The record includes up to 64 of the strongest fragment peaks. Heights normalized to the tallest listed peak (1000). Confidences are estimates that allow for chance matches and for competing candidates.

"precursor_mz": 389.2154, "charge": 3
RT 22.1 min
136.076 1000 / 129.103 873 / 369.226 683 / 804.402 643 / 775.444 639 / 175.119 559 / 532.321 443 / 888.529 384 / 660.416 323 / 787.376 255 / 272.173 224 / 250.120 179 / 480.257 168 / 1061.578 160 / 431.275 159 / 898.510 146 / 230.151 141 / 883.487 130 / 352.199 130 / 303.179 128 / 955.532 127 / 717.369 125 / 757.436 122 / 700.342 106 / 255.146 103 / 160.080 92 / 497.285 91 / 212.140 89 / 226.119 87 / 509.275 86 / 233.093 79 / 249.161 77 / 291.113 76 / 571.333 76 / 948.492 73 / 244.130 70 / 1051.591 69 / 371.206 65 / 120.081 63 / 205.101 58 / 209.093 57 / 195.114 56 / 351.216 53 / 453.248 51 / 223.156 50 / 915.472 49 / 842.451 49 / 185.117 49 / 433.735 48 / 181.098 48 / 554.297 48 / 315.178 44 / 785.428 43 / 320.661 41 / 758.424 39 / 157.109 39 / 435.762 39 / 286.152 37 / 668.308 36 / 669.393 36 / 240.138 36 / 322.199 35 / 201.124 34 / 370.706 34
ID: NYLDKTKQR (secure, 99%)
Elemental formula: C50H84N16O16; Calculated mass: 1164.6251 Da; Precursor mass error: -0.6 ppm; Intensity explained: 44%; Bonds covered: 8 of 8; Measured neutral mass: 1164.624 Da; Residues whose order the peaks leave open: none
Fragment matches:
* 136.076 = imm(Y)
* 157.109 = y1-H2O
* 175.119 = y1
* 212.140 = int. KT-H2O
* 230.151 = int. KT
* 244.130 = int. DK
* 250.120 = a2
* 286.152 = y2-NH3
* 303.179 = y2
* 322.199 = y5-NH3^2
* 431.275 = y3
* 435.762 = y7-H2O^2
* 532.321 = y4
* 660.416 = y5
* 757.436 = y6-H2O
* 758.424 = y6-NH3
* 775.444 = y6
* 888.529 = y7
* 1051.591 = y8
Another precursor seems to contribute: MTKSGYQPPR, 3+, precursor 388.87. Ions: y2 272.173, y3 369.226, y4 497.285, b6 668.308, y6 717.369, y7 804.402

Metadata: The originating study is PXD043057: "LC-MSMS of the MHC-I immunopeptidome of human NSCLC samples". Species sampled: Homo sapiens. Data were acquired on peptides that had not been treated with a protease. The mass spectrometer was orbitrap.